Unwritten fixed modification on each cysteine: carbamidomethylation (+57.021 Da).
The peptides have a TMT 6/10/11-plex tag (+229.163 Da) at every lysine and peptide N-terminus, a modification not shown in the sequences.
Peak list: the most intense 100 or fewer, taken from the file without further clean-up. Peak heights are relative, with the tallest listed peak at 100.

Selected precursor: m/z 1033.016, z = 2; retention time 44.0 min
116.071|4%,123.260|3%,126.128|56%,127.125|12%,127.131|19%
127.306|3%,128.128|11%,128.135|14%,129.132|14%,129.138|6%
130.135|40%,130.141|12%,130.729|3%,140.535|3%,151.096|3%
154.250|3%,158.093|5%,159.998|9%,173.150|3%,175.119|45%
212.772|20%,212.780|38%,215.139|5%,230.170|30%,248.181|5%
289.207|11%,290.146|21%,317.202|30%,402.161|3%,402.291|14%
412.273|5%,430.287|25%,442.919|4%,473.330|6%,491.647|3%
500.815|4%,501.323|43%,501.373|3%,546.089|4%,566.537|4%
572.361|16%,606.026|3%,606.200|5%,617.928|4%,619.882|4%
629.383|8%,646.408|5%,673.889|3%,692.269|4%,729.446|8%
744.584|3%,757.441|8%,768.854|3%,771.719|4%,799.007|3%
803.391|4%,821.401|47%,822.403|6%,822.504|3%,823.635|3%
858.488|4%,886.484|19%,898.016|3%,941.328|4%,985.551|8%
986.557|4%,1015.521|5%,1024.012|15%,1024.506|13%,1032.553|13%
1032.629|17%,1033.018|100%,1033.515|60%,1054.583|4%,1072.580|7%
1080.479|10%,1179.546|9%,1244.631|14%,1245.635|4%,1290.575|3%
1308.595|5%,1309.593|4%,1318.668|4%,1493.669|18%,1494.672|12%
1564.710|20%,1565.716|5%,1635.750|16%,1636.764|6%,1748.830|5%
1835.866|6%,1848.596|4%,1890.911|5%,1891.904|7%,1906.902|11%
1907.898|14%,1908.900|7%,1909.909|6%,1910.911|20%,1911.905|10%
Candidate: SLAAGQEVSGDTSTLEDR, 0.99
Bond coverage: 12 of 17 | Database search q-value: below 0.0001 | From protein: Acetyl-coenzyme A synthetase (acsA, Q31NI7) | Location: 629-646 | Species: Synechococcus elongatus | Neutral mass: 2064.017 Da | Order not fixed by the main ion series: G10-D11, T12-E16
Peak identities: 1033.018 precursor^2, 1033.515 precursor^2+i, 126.128 tag reporter, 821.401 y7, 175.119 y1, 501.323 b3, 130.135 tag reporter, 317.202 b1, 230.170 intact tag, 430.287 b2, 290.146 y2, 1564.710 y15, 127.131 tag reporter, 886.484 b7, 1493.669 y14, 1635.750 y16, 572.361 b4, 1024.012 precursor-H2O^2, 128.135 tag reporter, 402.291 a2, 1244.631 b11, 129.132 tag reporter, 1024.506 precursor-H2O^2+i, 130.141 tag reporter, 1494.672 y14+i, 127.125 tag reporter, 289.207 a1, 128.128 tag reporter, 1080.479 y10, 1179.546 y11, 629.383 b5, 729.446 a6, 757.441 b6, 985.551 b8, 1072.580 b9, 1891.904 b17+i, 1636.764 y16+i, 822.403 y7+i, 473.330 a3, 129.138 tag reporter, 215.139 int(TL), 412.273 b2-H2O, 1890.911 b17, 1565.716 y15+i, 1308.595 y12, 158.093 y1-NH3, 1748.830 y17, 803.391 y7-H2O, 1245.635 b11+i, 986.557 b8+i, 858.488 a7, 1309.593 y12+i, 1054.583 b9-H2O, 402.161 y3-NH3, 1290.575 y12-H2O

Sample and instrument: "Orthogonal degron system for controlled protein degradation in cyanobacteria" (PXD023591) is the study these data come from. The sample material stems from Synechococcus elongatus PCC 7942 = FACHB-805. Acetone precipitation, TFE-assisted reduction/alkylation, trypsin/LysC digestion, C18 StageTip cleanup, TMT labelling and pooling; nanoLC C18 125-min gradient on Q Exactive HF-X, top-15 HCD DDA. Conditions of this sample: strain: PCC 7942; method: TMT labelling, nanoLC-MS/MS Q Exactive HF-X, HCD DDA; mixed conditions: uninduced, 2 h induced, 4 h induced degron system (3 replicates each). Protease for the digest: trypsin.